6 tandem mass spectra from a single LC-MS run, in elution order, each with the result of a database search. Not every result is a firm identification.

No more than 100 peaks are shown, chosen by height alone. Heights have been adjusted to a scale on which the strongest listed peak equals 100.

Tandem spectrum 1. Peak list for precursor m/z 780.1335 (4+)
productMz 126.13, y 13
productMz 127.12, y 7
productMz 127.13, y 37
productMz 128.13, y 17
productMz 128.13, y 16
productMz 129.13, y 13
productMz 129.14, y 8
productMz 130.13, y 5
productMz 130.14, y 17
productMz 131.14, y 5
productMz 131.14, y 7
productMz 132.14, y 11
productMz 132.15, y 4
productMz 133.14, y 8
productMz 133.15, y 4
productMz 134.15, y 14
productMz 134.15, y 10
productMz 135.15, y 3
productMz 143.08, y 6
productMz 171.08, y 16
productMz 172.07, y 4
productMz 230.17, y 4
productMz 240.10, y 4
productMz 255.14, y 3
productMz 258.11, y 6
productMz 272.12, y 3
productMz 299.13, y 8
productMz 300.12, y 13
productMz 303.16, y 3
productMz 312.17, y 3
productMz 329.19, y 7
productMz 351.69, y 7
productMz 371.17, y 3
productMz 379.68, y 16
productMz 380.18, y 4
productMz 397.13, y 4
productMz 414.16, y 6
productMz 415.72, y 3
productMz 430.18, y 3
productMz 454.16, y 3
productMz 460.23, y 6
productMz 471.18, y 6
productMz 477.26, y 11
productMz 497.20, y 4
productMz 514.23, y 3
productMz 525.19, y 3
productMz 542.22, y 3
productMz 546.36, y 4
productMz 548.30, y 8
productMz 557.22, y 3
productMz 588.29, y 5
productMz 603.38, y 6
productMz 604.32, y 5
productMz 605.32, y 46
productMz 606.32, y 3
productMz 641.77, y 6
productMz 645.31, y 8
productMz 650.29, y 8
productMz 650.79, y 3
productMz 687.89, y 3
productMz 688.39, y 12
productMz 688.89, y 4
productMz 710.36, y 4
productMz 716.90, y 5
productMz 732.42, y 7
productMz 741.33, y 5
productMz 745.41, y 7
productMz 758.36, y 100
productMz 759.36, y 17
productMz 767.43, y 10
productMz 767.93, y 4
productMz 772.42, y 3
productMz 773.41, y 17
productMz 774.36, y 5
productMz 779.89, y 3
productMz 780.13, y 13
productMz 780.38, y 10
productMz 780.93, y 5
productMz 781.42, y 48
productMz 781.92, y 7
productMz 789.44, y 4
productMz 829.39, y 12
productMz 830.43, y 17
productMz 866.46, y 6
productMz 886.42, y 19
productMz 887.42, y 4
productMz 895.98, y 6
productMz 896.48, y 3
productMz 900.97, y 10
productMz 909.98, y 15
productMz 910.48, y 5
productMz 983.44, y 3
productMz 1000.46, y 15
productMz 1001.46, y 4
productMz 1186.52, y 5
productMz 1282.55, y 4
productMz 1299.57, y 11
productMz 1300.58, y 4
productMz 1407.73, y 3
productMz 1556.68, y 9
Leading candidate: [+304.2071]-GDAGPAGP[+15.9949]K[+304.2071]GEP[+15.9949]GSP[+15.9949]GENGAP[+15.9949]GQMGPR
How sure: 0.75
Matched peaks: 126.13 is reporter; 127.12 is reporter; 127.13 is reporter; 128.13 is reporter; 128.13 is reporter; 129.13 is reporter; 129.14 is reporter; 130.13 is reporter; 130.14 is reporter; 131.14 is reporter; 131.14 is reporter; 132.14 is reporter; 132.15 is reporter; 133.14 is reporter; 133.15 is reporter; 134.15 is reporter; 134.15 is reporter; 135.15 is reporter; 143.08 is int(GP[+15.9949]-CO); 171.08 is int(GP[+15.9949]); 172.07 is int(NG); 240.10 is int(P[+15.9949]GS-H2O); 255.14 is y(2)-NH3; 258.11 is int(P[+15.9949]GS); 299.13 is int(P[+15.9949]GQ); 300.12 is int(GEP[+15.9949]); 312.17 is y(3)-NH3; 329.19 is y(3); 371.17 is y(7)-NH3++; 379.68 is y(7)++; 380.18 is y(7)++ M+1; 414.16 is int(P[+15.9949]GEN); 430.18 is int(P[+15.9949]GQM); 460.23 is y(4); 471.18 is int(P[+15.9949]GENG); 477.26 is b(2); 542.22 is int(P[+15.9949]GENGA); 546.36 is int(P[+15.9949]K[+304.2071]); 548.30 is b(3); 557.22 is int(P[+15.9949]GSP[+15.9949]GE); 588.29 is y(5); 603.38 is int(GP[+15.9949]K[+304.2071]); 605.32 is b(4); 606.32 is b(4) M+1; 641.77 is y(13)-NH3++; 645.31 is y(6); 650.29 is y(13)++; 650.79 is y(13)++ M+1; 688.39 is b(9)++; 688.89 is b(9)++ M+1; 716.90 is b(10)++; 732.42 is int(P[+15.9949]K[+304.2071]GE); 741.33 is y(7)-NH3; 745.41 is a(6); 758.36 is y(7); 759.36 is y(7) M+1; 772.42 is b(11)-H2O++; 773.41 is b(6); 780.13 is prec++++; 780.38 is prec++++ M+1; 829.39 is y(8); 830.43 is b(7); 866.46 is b(13)++; 886.42 is y(9); 887.42 is y(9) M+1; 900.97 is b(14)-H2O++; 909.98 is b(14)++; 910.48 is b(14)++ M+1; 983.44 is y(10)-NH3; 1000.46 is y(10); 1001.46 is y(10) M+1; 1186.52 is y(12); 1282.55 is y(13)-NH3; 1299.57 is y(13); 1300.58 is y(13) M+1; 1556.68 is y(16)

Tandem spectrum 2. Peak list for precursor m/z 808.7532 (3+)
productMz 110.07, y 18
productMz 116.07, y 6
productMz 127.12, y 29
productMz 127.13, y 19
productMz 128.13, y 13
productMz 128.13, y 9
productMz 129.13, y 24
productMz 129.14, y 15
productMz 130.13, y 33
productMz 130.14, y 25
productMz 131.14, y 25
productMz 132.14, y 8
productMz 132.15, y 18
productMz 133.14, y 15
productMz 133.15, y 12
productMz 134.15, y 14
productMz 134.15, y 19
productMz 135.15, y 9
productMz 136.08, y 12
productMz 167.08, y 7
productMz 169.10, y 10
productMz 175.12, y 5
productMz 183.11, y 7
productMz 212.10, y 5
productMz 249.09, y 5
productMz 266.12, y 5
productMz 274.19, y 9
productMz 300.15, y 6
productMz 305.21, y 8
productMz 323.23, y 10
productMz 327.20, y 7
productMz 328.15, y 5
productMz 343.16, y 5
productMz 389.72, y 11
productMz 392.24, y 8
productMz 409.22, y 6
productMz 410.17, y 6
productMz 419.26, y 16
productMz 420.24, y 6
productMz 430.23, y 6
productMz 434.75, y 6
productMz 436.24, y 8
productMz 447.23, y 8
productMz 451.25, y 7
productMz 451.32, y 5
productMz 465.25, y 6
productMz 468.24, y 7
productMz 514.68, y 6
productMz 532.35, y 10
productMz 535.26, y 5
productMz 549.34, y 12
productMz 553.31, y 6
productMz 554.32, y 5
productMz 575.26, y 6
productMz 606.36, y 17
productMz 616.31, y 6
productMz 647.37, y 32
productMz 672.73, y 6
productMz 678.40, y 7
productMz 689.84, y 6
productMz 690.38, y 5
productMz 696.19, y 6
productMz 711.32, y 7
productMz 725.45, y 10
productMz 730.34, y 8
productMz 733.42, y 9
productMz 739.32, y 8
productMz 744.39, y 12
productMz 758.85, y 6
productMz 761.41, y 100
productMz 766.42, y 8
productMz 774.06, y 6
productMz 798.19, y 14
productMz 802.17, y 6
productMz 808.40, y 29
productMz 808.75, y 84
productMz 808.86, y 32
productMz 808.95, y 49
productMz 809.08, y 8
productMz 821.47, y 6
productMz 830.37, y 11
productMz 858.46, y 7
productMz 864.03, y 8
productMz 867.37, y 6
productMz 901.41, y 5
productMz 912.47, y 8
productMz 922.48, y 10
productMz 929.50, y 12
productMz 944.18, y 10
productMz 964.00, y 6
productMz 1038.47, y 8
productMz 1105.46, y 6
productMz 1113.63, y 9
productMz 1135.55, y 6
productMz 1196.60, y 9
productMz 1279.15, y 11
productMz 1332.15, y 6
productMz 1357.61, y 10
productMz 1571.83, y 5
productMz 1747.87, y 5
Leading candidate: [+304.2071]-NIDNPALADIYTEHAHQVV
How sure: 0.99
Precursor mass error: -1.2 ppm
From protein: WD repeat-containing protein 1 (WDR1, O75083)
Order taken from the database: L7-A8, I10-E13, A15-V19
Matched peaks: 110.07 is immonium H; 127.12 is reporter; 127.13 is reporter; 128.13 is reporter; 128.13 is reporter; 129.13 is reporter; 129.14 is reporter; 130.13 is reporter; 130.14 is reporter; 131.14 is reporter; 132.14 is reporter; 132.15 is reporter; 133.14 is reporter; 133.15 is reporter; 134.15 is reporter; 134.15 is reporter; 135.15 is reporter; 136.08 is immonium Y; 300.15 is int(LAD); 305.21 is intact tag; 327.20 is y(3)-H2O; 343.16 is int(IDN); 419.26 is b(1); 465.25 is y(4)-NH3; 468.24 is int(PALAD); 532.35 is b(2); 553.31 is y(5); 647.37 is b(3); 690.38 is y(6); 733.42 is a(4); 744.39 is b(4)-NH3; 761.41 is b(4); 808.75 is prec+++; 809.08 is prec+++ M+1; 858.46 is b(5); 912.47 is b(6)-NH3; 929.50 is b(6); 1113.63 is b(8); 1196.60 is y(10)

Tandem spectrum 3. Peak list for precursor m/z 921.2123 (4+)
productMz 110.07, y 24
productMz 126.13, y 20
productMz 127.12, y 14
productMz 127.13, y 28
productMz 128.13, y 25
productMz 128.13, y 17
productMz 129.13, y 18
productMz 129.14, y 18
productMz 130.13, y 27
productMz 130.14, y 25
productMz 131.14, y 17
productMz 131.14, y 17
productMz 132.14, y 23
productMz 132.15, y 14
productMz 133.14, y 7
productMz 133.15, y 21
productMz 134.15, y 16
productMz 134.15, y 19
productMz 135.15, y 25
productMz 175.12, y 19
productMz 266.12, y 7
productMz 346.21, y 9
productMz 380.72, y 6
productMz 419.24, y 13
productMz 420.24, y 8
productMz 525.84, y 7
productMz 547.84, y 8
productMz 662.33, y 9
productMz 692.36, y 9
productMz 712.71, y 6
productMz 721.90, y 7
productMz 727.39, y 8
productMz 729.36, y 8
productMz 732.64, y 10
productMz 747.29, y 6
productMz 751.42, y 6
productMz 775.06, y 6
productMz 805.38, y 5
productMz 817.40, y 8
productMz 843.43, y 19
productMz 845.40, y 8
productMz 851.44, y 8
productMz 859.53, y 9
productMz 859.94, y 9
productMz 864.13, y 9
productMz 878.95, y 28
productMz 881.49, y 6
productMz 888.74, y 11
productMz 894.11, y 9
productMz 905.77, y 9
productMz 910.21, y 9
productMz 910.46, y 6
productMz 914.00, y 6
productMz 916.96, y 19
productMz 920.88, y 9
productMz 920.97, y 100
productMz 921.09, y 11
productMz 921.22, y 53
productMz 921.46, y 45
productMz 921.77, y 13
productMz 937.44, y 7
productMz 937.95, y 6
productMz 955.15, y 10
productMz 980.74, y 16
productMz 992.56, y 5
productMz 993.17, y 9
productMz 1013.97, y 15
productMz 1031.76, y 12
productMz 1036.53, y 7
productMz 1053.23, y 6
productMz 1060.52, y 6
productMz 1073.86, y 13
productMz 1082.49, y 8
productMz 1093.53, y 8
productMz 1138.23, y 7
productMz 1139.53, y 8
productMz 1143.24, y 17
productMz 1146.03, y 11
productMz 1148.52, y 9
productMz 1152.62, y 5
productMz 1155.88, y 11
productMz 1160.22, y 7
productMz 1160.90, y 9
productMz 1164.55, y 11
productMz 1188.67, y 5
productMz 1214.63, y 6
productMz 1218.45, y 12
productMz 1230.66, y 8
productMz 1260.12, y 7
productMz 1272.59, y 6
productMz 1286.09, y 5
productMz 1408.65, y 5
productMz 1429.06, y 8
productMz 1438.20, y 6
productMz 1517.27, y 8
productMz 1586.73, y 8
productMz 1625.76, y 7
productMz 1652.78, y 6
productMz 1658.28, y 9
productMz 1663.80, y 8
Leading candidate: [+304.2071]-DK[+304.2071]LESEMEDAYHEHQAN[+0.9840]LLRQDLMR as its M+1 isotope
How sure: 0.60
Alternatives: [+304.2071]-DK[+304.2071]LESEMEDAYHEHQ[+0.9840]ANLLRQDLMR as its M+1 isotope - 0.05; [+304.2071]-DK[+304.2071]LESEMEDAYHEHQANLLRQ[+0.9840]DLMR as its M+1 isotope - 0.05
Matched peaks for the first candidate: 110.07 is immonium H; 126.13 is reporter; 127.12 is reporter; 127.13 is reporter; 128.13 is reporter; 128.13 is reporter; 129.13 is reporter; 129.14 is reporter; 130.13 is reporter; 130.14 is reporter; 131.14 is reporter; 131.14 is reporter; 132.14 is reporter; 132.15 is reporter; 133.14 is reporter; 133.15 is reporter; 134.15 is reporter; 134.15 is reporter; 135.15 is reporter; 175.12 is y(1); 419.24 is y(3); 420.24 is b(1); 547.84 is b(4)++; 662.33 is y(5); 729.36 is b(13)+++; 843.43 is b(9)++; 878.95 is b(10)++; 955.15 is b(19)+++; 1093.53 is b(13)++; 1230.66 is y(10)

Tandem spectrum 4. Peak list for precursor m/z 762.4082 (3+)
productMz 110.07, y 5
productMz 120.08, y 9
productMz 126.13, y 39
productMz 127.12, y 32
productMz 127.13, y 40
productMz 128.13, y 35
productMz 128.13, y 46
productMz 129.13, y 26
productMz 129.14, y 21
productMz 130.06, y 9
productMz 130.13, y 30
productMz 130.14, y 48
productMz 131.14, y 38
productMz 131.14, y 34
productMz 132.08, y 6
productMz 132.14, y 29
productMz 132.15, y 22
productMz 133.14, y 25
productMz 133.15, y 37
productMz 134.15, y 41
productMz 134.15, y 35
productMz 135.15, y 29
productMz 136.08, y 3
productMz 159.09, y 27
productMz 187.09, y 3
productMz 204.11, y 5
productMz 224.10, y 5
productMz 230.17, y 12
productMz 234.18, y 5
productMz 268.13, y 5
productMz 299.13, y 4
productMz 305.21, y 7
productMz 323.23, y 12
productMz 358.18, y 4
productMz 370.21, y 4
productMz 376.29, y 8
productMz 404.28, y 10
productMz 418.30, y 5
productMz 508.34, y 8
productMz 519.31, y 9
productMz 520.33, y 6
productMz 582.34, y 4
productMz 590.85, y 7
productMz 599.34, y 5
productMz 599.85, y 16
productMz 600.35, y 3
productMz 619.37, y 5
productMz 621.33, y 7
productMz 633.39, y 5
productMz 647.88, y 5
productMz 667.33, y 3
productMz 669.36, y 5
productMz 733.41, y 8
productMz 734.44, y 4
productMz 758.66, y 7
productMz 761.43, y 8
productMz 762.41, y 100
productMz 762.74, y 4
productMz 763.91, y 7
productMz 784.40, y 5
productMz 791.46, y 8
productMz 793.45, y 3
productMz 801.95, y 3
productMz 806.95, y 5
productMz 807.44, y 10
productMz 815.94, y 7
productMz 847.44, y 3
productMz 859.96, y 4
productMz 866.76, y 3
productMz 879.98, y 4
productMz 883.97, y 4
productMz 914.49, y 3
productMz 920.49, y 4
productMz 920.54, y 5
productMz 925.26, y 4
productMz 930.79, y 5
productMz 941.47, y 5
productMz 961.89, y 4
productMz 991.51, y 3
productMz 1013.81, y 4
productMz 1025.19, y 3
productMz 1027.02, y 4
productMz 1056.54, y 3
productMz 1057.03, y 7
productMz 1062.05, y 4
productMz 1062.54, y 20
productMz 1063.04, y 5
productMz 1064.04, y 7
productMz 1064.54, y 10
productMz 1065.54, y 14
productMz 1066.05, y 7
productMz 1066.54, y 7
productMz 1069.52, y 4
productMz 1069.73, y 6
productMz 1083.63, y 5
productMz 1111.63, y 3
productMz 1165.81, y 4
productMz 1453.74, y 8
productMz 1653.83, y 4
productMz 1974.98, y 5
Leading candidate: [+304.2071]-VDIEAPDVSLEGPEGK[+304.2071] and a sodium ion in place of a proton (+21.982 Da), position not fixed by the fragments
How sure: 0.90
From protein: Neuroblast differentiation-associated protein AHNAK (AHNAK, Q09666)
Matched peaks: 126.13 is reporter; 127.12 is reporter; 127.13 is reporter; 128.13 is reporter; 128.13 is reporter; 129.13 is reporter; 129.14 is reporter; 130.13 is reporter; 130.14 is reporter; 131.14 is reporter; 131.14 is reporter; 132.14 is reporter; 132.15 is reporter; 133.14 is reporter; 133.15 is reporter; 134.15 is reporter; 134.15 is reporter; 135.15 is reporter; 305.21 is intact tag; 376.29 is a(1); 404.28 is b(1); 508.34 is y(2); 519.31 is b(2); 619.37 is y(3)-H2O; 621.33 is y(9)++; 734.44 is y(4); 762.41 is prec+++; 762.74 is prec+++ M+1; 791.46 is y(5); 883.97 is y(14)++; 941.47 is y(15)++; 1453.74 is y(11); 1653.83 is y(13)

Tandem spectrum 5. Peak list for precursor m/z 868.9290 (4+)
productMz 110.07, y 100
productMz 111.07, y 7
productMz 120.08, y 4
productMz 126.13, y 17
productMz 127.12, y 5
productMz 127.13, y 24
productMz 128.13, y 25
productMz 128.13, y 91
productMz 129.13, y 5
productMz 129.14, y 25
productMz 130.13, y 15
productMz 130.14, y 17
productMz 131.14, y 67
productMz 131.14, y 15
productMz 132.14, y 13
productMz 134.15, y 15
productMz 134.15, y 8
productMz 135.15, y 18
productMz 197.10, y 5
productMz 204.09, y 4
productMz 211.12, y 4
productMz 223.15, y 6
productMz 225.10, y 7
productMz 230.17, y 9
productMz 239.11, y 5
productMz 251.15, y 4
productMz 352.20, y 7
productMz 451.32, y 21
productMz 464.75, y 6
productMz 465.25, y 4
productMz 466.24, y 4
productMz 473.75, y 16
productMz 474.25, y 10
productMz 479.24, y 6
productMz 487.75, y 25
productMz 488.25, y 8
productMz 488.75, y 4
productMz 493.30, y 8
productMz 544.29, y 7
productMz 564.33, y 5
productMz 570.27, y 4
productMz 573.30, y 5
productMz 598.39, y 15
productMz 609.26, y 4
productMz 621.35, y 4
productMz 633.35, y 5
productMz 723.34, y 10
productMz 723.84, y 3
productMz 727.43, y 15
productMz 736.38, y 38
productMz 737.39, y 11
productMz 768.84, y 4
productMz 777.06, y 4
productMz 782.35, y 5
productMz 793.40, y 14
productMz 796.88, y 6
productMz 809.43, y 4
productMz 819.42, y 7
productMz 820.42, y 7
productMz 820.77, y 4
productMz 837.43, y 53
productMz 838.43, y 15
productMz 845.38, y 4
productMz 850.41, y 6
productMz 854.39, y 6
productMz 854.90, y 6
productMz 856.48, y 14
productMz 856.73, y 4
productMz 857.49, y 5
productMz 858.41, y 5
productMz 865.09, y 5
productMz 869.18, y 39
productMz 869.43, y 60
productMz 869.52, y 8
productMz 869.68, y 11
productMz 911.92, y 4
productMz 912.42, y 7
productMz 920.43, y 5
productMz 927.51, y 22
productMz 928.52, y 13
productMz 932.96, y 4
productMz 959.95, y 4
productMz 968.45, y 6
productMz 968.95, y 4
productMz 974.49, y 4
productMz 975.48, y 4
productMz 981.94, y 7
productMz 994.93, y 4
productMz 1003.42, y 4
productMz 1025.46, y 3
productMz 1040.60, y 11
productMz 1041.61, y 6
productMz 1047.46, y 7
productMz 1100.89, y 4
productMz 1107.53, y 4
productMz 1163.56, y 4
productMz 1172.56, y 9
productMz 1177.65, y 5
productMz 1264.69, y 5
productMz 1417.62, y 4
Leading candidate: [+304.2071]-STAGDTHLGGEDFDN[+0.9840]RMVSHLAEEFK[+304.2071]
How sure: 0.85
Precursor mass error: +0.2 ppm
From protein: Heat shock-related 70 kDa protein 2 (HSPA2, P54652)
Order taken from the database: S1-T2, G9-D12, R16-V18
Matched peaks: 110.07 is immonium H; 111.07 is immonium H M+1; 120.08 is immonium F; 126.13 is reporter; 127.12 is reporter; 127.13 is reporter; 128.13 is reporter; 128.13 is reporter; 129.13 is reporter; 129.14 is reporter; 130.13 is reporter; 130.14 is reporter; 131.14 is reporter; 131.14 is reporter; 132.14 is reporter; 134.15 is reporter; 134.15 is reporter; 135.15 is reporter; 197.10 is int(SH-CO); 211.12 is int(TH-CO); 223.15 is int(HL-CO); 225.10 is int(SH); 239.11 is int(TH); 251.15 is int(HL); 352.20 is int(THL); 451.32 is y(1); 474.25 is int(RMVS); 487.75 is b(7)++; 488.25 is b(7)++ M+1; 488.75 is b(7)++ M+2; 493.30 is b(2); 544.29 is b(8)++; 564.33 is b(3); 598.39 is y(2); 621.35 is b(4); 723.34 is b(12)++; 723.84 is b(12)++ M+1; 727.43 is y(3); 736.38 is b(5); 737.39 is b(5) M+1; 796.88 is b(13)++; 809.43 is a(6); 819.42 is b(6)-H2O; 820.42 is b(6)-H2O M+1; 837.43 is b(6); 838.43 is b(6) M+1; 845.38 is b(14)-H2O++; 854.39 is b(14)++; 854.90 is b(14)++ M+1; 856.48 is y(4); 857.49 is y(4) M+1; 911.92 is b(15)++; 912.42 is b(15)++ M+1; 927.51 is y(5); 928.52 is y(5) M+1; 974.49 is b(7); 1040.60 is y(6); 1041.61 is y(6) M+1; 1177.65 is y(7); 1264.69 is y(8)

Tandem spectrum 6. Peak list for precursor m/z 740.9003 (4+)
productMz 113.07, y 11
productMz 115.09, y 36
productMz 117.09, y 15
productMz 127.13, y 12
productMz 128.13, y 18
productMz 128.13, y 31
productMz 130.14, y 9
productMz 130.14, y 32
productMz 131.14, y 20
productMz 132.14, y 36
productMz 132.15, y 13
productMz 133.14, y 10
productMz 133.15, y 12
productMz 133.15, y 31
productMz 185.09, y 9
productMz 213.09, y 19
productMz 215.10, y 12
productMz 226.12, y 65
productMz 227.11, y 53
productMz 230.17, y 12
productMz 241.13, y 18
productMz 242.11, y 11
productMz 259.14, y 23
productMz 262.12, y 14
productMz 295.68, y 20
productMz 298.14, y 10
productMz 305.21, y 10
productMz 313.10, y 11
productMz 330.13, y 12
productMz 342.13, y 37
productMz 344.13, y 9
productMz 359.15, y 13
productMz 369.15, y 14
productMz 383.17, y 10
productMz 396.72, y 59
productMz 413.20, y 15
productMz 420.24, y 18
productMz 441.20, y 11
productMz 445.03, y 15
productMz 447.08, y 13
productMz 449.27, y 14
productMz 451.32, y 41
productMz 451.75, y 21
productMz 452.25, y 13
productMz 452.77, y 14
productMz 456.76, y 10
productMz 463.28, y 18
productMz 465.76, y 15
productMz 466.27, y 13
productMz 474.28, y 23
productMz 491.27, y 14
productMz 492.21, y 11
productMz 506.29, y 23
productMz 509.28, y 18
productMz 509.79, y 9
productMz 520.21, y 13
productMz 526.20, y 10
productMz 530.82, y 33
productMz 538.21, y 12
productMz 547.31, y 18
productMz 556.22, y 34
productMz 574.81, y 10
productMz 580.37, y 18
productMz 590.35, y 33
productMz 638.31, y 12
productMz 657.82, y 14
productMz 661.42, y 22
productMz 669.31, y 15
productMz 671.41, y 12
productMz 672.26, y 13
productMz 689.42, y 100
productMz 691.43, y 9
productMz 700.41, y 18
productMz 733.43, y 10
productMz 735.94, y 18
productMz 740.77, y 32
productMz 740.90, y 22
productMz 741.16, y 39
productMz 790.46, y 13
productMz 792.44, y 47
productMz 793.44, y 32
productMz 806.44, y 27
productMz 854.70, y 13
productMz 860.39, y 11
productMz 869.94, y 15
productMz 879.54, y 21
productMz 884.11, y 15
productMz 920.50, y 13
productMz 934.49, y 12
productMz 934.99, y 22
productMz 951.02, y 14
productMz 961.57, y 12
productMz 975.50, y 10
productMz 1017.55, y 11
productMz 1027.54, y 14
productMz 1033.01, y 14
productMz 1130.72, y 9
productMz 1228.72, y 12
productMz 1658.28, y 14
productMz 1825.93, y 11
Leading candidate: [+304.2071]-DLGVTRLLDPEDVDVPQPDEK[+304.2071] as its M+2 isotope
How sure: 0.85
Alternatives: [+304.2071]-DLGVTRLLDPEDVDVPQ[+0.9840]PDEK[+304.2071] as its M+1 isotope - 0.05
A deamidated peptide is hard to tell from a heavier isotope of the unmodified one.
From protein: Plectin (PLEC, Q15149)
Order taken from the database: L2-G3, R6-V15, P18-D19
Matched peaks for the first candidate: 127.13 is reporter; 128.13 is reporter; 128.13 is reporter; 130.14 is reporter; 130.14 is reporter; 131.14 is reporter; 132.14 is reporter; 132.15 is reporter; 133.14 is reporter; 133.15 is reporter; 133.15 is reporter; 305.21 is intact tag; 342.13 is int(DPE); 396.72 is y(4)++; 420.24 is b(1); 441.20 is int(PEDV); 451.32 is y(1); 451.75 is y(5)-H2O++; 452.25 is y(5)-H2O++ M+1; 509.28 is y(6)++; 556.22 is int(PEDVD); 580.37 is y(2); 590.35 is b(3); 661.42 is a(4); 671.41 is b(4)-H2O; 689.42 is b(4); 790.46 is b(5); 792.44 is y(4); 793.44 is y(4) M+1; 806.44 is b(12)-NH3++; 920.50 is y(5); 1017.55 is y(6); 1825.93 is b(14)-NH3

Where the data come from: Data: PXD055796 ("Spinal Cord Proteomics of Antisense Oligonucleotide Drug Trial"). Sample source (organism): Homo sapiens. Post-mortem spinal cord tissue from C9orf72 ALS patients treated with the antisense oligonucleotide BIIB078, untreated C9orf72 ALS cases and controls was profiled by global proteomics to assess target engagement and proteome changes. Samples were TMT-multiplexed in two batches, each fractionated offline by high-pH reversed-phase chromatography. The sample: run type: fraction series; material: spinal cord tissue; extract: high-pH reversed-phase peptide fraction; fraction: 58. Proteins were cut into peptides with trypsin. For these measurements the instrument was Orbitrap Astral and fragmentation was done by HCD.